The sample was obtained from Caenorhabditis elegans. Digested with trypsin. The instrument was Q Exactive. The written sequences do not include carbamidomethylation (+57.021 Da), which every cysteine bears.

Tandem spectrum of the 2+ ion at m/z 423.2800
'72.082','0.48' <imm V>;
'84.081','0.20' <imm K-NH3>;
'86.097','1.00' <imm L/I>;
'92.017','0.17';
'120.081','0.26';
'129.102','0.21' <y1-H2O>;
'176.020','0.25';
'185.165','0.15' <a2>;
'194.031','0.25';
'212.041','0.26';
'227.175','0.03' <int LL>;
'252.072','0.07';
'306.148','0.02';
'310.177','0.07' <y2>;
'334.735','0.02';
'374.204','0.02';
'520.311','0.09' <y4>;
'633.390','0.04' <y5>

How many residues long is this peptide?
7 amino acid residues.

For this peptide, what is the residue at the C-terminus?
Lysine [K].

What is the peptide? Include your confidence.
1. VLLPIYK	near certain, 98%

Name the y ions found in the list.
y2, y4 and y5.